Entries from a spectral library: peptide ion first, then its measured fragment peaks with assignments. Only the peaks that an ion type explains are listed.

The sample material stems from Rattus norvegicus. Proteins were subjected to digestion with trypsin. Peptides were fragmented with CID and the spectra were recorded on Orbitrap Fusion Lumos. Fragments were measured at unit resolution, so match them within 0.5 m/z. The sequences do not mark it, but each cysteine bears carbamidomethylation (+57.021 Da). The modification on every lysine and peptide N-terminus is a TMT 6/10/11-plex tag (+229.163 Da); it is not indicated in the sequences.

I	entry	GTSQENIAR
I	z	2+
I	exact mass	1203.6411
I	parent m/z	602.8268
(456.21 6) <y4-NH3+>
(473.21 26) <y4+>
(475.17 6) <b3+>
(593.84 100) <precursor-H2O++>
(732.37 28) <b5+>
(817.35 7) <y7+>
(846.41 20) <b6+>
(918.45 5) <y8+>
(959.43 20) <b7+>
(1030.56 33) <b8+>
END
Probability correct: 0.99

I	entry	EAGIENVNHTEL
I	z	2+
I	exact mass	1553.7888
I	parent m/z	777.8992
(359.20 3) <b1+>
(481.24 6) <y4-H2O+>
(487.32 2) <b3+>
(499.25 7) <y4+>
(583.35 10) <b4-NH3+>
(595.34 3) <y5-H2O+>
(597.35 39) <b9++>
(600.37 6) <b4+>
(613.24 8) <y5+>
(639.04 23) <b10-H2O++>
(647.86 48) <b10++>
(712.41 81) <y6+>
(729.41 13) <b5+>
(769.08 100) <precursor-H2O++>
(843.44 9) <b6+>
(914.57 2) <a7+>
(942.49 28) <b7+>
(955.49 3) <y8+>
(1056.56 40) <b8+>
(1057.52 3) <b8+ M+1>
(1193.65 5) <b9+>
(1196.60 3) <y11+>
END
Probability correct: 0.99

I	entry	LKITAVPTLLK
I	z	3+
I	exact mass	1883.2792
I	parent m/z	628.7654
(376.26 9) <y1+>
(400.80 8) <y5++>
(407.22 3) <b3++>
(450.35 3) <y6++>
(457.91 8) <b4++>
(489.30 13) <y2+>
(490.31 2) <y2+ M+1>
(493.40 44) <b5++>
(542.96 100) <b6++>
(591.50 2) <b7++>
(602.42 10) <y3+>
(603.56 2) <y3+ M+1>
(622.80 13) <precursor-H2O+++>
(632.92 2) <b8-H2O++>
(641.89 4) <b8++>
(698.63 7) <b9++>
(703.41 5) <y4+>
(755.15 5) <b10++>
(782.46 2) <y5-H2O+>
(800.47 55) <y5+>
(801.47 11) <y5+ M+1>
(899.58 4) <y6+>
(900.50 2) <y6+ M+1>
(970.59 2) <y7+>
(985.62 4) <b5+>
(1071.63 2) <y8+>
(1084.72 13) <b6+>
(1085.74 3) <b6+ M+1>
END
Probability correct: 0.99

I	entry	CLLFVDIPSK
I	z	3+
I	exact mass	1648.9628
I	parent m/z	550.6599
(280.73 53) <y3++>
(337.24 4) <y4++>
(362.12 3) <a1+>
(376.31 8) <y1+>
(431.81 21) <b5++>
(463.30 14) <y2+>
(464.33 2) <y2+ M+1>
(489.24 29) <b6++>
(560.31 100) <y3+>
(561.29 17) <y3+ M+1>
(594.27 3) <b8++>
(616.31 5) <b3+>
(763.44 9) <b4+>
(764.43 3) <b4+ M+1>
(788.44 1) <y5+>
(862.50 4) <b5+>
(863.55 1) <b5+ M+1>
(977.55 57) <b6+>
(978.50 21) <b6+ M+1>
(1090.64 23) <b7+>
(1091.61 10) <b7+ M+1>
END
Probability correct: 0.99